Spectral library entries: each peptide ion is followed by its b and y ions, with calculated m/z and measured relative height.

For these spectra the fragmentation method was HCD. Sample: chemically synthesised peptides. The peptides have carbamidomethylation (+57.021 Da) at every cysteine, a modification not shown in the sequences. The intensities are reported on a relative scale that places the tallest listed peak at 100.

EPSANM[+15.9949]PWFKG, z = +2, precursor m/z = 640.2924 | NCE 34
204.13 : 99 y2 | 227.10 : 4 b2 | 351.20 : 58 y3
391.19 : 3 y6++ | 527.24 : 3 y9++ | 537.28 : 18 y4
575.77 : 10 y10++ | 634.33 : 100 y5 | 781.37 : 17 y6
895.41 : 26 y7 | 966.45 : 12 y8 | 1053.48 : 24 y9

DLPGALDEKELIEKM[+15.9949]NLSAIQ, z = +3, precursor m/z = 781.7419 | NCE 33
147.08 : 100 y1 | 229.12 : 10 b2 | 260.16 : 25 y2
326.17 : 2 b3 | 331.20 : 2 y3 | 383.19 : 1 b4
418.23 : 1 y4 | 454.23 : 16 b5 | 567.31 : 1 b6
591.31 : 1 b11++ | 712.37 : 1 b13++ | 776.42 : 1 b14++
811.38 : 1 b8 | 831.44 : 1 y14++ | 849.93 : 4 b15++
906.96 : 1 b16++ | 920.49 : 4 y8 | 945.50 : 1 y16++
963.50 : 1 b17++ | 1042.53 : 1 b19++ | 1049.53 : 3 y9
1058.05 : 3 y19++ | 1162.61 : 1 y10 | 1181.60 : 1 b11
1294.69 : 1 b12

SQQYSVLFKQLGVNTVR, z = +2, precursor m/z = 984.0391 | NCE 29
175.12 : 23 y1 | 216.10 : 45 b2 | 274.19 : 5 y2
344.16 : 60 b3 | 375.24 : 6 y3 | 489.28 : 20 y4
507.22 : 25 b4 | 581.34 : 3 y10++ | 588.35 : 7 y5
594.25 : 13 b5 | 637.88 : 5 y11++ | 645.37 : 53 y6
687.42 : 6 y12++ | 693.32 : 13 b6 | 730.93 : 14 y13++
758.45 : 45 y7 | 806.40 : 13 b7 | 812.46 : 20 y14++
876.49 : 30 y15++ | 886.51 : 81 y8 | 953.47 : 11 b8
1014.61 : 80 y9 | 1081.57 : 2 b9 | 1161.67 : 99 y10
1209.63 : 11 b10 | 1274.76 : 100 y11 | 1322.71 : 7 b11
1373.83 : 31 y12 | 1460.86 : 53 y13 | 1478.80 : 4 b13
1623.92 : 23 y14

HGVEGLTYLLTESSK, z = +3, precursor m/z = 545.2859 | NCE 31
147.11 : 14 y1 | 195.09 : 6 b2 | 321.18 : 25 y3
347.68 : 14 b7++ | 423.20 : 5 b4 | 450.22 : 16 y4
480.22 : 23 b5 | 521.28 : 4 y9++ | 551.27 : 85 y5
593.30 : 43 b6 | 664.35 : 100 y6 | 694.35 : 48 b7
777.44 : 51 y7 | 857.42 : 41 b8 | 940.50 : 22 y8
970.50 : 14 b9

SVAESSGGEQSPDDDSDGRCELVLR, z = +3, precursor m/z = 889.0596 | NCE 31
175.12 : 20 y1 | 187.11 : 71 b2 | 258.14 : 45 b3
387.19 : 10 b4 | 500.36 : 7 y4 | 501.78 : 27 y8++
602.81 : 29 y10++ | 660.32 : 22 y11++ | 717.84 : 26 y12++
823.88 : 81 y14++ | 867.39 : 62 y15++ | 931.42 : 32 y16++
995.94 : 14 y17++ | 1002.55 : 28 y8 | 1024.45 : 45 y18++
1052.96 : 80 y19++ | 1096.48 : 74 y20++ | 1140.00 : 100 y21++
1204.52 : 30 y22++ | 1240.04 : 49 y23++

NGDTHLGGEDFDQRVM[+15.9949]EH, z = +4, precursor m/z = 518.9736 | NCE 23
156.08 : 11 y1 | 172.07 : 7 b2 | 263.11 : 3 b5++
285.12 : 1 y2 | 287.10 : 2 b3 | 319.65 : 1 b6++
344.17 : 1 y5++ | 359.83 : 9 y8+++ | 398.17 : 11 y9+++
408.20 : 47 y6++ | 432.15 : 1 y3 | 441.19 : 2 y10+++
441.19 : 2 b9++ | 460.19 : 3 y11+++ | 465.71 : 37 y7++
479.20 : 3 y12+++ | 516.90 : 4 y13+++ | 525.21 : 3 b5
531.22 : 1 y4 | 539.24 : 46 y8++ | 562.58 : 7 y14+++
596.27 : 42 y15+++ | 596.76 : 63 y9++ | 596.93 : 16 b16+++
629.75 : 4 b12++ | 634.61 : 31 y16+++ | 638.29 : 1 b6
653.61 : 100 y17+++ | 661.28 : 9 y10++ | 689.79 : 10 y11++
718.30 : 26 y12++ | 774.84 : 6 y13++ | 930.41 : 1 y7

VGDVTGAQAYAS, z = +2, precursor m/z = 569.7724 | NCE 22
106.05 : 29 y1 | 157.10 : 4 b2 | 177.09 : 52 y2
272.12 : 20 b3 | 340.15 : 10 y3 | 371.19 : 17 b4
411.19 : 8 y4 | 472.24 : 12 b5 | 529.26 : 4 b6
539.25 : 17 y5 | 600.30 : 14 b7 | 610.28 : 2 y6
667.30 : 6 y7 | 728.36 : 21 b8 | 768.35 : 16 y8
799.39 : 100 b9 | 962.46 : 76 b10 | 1033.49 : 21 b11

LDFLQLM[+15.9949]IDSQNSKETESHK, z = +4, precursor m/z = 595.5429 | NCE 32
147.11 : 17 y1 | 229.12 : 47 b2 | 284.17 : 7 y2
371.20 : 15 y3 | 376.19 : 49 b3 | 429.72 : 2 y7++
473.24 : 5 y8++ | 489.27 : 19 b4 | 500.25 : 6 y4
530.26 : 4 y9++ | 550.59 : 4 y14+++ | 588.28 : 6 y15+++
594.29 : 6 y10++ | 601.29 : 14 y5 | 617.33 : 32 b5
637.80 : 64 y11++ | 695.32 : 100 y12++ | 730.34 : 8 y6
730.41 : 15 b6 | 751.86 : 95 y13++ | 825.38 : 47 y14++
858.43 : 7 y7 | 877.45 : 6 b7 | 881.92 : 30 y15++
945.46 : 8 y8 | 945.95 : 10 y16++ | 1002.49 : 2 y17++
1059.51 : 9 y9 | 1187.57 : 1 y10 | 1274.60 : 5 y11
1389.62 : 2 y12 | 1502.71 : 2 y13

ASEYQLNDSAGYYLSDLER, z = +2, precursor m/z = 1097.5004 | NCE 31
159.08 : 15 b2 | 175.12 : 37 y1 | 288.12 : 42 b3
304.16 : 14 y2 | 417.25 : 66 y3 | 451.18 : 24 b4
532.27 : 22 y4 | 579.24 : 17 b5 | 619.30 : 60 y5
692.33 : 13 b6 | 732.39 : 49 y6 | 806.37 : 4 b7
895.45 : 74 y7 | 921.39 : 3 b8 | 1008.43 : 2 b9
1058.52 : 27 y8 | 1079.46 : 2 b10 | 1115.54 : 100 y9
1186.57 : 60 y10 | 1273.61 : 82 y11 | 1388.63 : 55 y12
1502.68 : 97 y13 | 1615.76 : 66 y14 | 1743.82 : 11 y15
1906.88 : 2 y16